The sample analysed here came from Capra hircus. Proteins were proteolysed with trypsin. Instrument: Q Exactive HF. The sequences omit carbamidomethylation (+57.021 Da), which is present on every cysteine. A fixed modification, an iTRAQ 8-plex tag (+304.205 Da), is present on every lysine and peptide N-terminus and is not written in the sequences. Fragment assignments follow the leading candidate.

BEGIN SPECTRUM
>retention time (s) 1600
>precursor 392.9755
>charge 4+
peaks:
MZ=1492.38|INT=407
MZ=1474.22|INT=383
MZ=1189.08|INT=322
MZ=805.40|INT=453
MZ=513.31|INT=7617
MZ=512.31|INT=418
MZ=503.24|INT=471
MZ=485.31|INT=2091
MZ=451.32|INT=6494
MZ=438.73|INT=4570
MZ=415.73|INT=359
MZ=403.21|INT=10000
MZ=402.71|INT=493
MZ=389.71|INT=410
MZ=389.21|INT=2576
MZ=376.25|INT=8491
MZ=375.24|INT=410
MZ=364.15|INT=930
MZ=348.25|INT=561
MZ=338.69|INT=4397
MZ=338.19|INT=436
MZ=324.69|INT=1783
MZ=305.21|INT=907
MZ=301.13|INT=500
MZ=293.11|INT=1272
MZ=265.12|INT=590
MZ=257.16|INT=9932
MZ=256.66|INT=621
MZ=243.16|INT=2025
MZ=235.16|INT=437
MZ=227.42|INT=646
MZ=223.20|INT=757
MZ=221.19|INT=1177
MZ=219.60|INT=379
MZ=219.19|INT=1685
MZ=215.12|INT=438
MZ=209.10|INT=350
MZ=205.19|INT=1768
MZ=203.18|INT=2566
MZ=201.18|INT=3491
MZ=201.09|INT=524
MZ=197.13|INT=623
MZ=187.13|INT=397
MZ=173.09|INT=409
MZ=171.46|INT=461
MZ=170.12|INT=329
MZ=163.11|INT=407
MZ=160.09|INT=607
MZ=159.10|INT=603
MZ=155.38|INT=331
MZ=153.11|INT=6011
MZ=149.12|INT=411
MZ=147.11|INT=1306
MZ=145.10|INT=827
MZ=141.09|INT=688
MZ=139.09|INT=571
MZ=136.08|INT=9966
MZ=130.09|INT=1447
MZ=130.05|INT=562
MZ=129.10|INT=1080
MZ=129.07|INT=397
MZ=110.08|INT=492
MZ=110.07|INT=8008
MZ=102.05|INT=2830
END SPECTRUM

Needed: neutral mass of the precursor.
It comes to 1567.873 Da, via (m/z − 1.00728) × 4.

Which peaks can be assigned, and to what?
102.05 [immonium E] | 110.07 [immonium H] | 136.08 [immonium Y] | 257.16 [b2++] | 301.13 [internal HY] | 305.21 [intact tag] | 338.69 [b3++] | 348.25 [a1] | 376.25 [b1] | 403.21 [b4++] | 438.73 [b5++] | 451.32 [y1] | 485.31 [a2] | 503.24 [b6++] | 513.31 [b2] | 805.40 [b4]

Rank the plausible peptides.
AHYEAEIK (high, 99%)

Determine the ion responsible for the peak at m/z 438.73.
Peak m/z 438.73 -> b5++: the first 5 residues (AHYEA), charge 2+.

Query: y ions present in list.
y1.

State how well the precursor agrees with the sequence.
From the calculated m/z, 392.9778, an error of -5.8 ppm follows.

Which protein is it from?
Glomulin (A0A8C2RA56), residues 518 to 525 (other genes whose proteins hold it: 4).